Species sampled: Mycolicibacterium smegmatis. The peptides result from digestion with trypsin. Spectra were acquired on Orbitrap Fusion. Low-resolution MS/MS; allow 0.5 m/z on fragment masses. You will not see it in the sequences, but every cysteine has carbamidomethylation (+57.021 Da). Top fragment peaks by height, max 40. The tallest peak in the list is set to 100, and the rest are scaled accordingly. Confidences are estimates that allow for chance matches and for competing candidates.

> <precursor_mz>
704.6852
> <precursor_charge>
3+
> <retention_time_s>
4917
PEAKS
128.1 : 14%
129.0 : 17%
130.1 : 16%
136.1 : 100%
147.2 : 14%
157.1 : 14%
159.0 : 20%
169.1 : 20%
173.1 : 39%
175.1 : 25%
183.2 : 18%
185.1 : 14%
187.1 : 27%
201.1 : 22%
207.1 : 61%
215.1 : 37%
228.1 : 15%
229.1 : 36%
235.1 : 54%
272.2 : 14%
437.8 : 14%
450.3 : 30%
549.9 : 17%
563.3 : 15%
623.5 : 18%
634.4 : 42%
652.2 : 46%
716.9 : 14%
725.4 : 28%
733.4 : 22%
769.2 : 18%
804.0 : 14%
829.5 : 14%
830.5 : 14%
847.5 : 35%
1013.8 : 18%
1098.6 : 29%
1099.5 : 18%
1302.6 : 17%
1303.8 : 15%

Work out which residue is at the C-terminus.
It is arginine (R).

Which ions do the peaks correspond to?
y1 +R (175.1); y4 +AFG (450.3); y5 +L (563.3); y6 +A (634.4); y7 +V (733.4); y8 +N (847.5); y11 +GGH (1098.6); y11^2 (549.9); y12^2 +F (623.5); y13 +G (1302.6); y13^2 (652.2); y14^2 +F (725.4); y15^2 +S (769.2); b2 +YA (235.1); y1-18 (157.1); y2-17 (215.1); y8-18 (829.5); y8-17 (830.5); a2 (207.1); immonium Y (136.1); y11 13C (1099.5); y13 13C (1303.8)

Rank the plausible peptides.
YAINNSFGFGGHNVALAFGR [99%]

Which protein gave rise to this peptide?
3-oxoacyl-(Acyl-carrier-protein) synthase 1 KasA (kasA, I7FPP0), residues 396 to 415.

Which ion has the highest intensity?
What appears at m/z 136.1 is immonium Y, namely the immonium ion of tyrosine.